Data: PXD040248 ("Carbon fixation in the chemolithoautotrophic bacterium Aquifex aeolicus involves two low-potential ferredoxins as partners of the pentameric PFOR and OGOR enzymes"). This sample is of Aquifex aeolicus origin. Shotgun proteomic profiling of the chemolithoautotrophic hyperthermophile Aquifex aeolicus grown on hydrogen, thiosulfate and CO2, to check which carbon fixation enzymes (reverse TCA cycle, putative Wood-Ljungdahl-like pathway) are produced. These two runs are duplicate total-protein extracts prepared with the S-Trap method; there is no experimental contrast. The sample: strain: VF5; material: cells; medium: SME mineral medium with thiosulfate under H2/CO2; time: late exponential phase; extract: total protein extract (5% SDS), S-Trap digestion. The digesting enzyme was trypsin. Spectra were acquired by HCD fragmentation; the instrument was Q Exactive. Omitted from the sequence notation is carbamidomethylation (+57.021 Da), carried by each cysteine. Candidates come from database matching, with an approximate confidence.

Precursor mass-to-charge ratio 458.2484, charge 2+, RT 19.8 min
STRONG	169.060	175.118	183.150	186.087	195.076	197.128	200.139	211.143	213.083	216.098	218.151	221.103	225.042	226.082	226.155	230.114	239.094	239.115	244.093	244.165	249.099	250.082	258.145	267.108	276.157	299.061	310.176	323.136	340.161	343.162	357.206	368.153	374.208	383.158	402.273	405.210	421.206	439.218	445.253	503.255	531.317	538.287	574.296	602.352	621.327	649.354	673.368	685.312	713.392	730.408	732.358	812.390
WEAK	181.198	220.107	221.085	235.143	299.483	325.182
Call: ANQAEAIAK (very high)
Modified residues: none
Elemental formula: C38H66N12O14
Cleavages seen: 5 of 8
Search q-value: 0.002
Source protein: Histidinol dehydrogenase (hisD, O66976)
Position in protein: 401-409
Peptide ends: one end was not made by the enzyme
Residues whose order the peaks leave open: A1-N2, A6-I7, A8-K9
Assignments:
218.151 y2
402.273 y4
531.317 y5
602.352 y6
730.408 y7
186.087 b2
200.139 y2-H2O
713.392 y7-NH3
169.060 b2-NH3
368.153 b4-NH3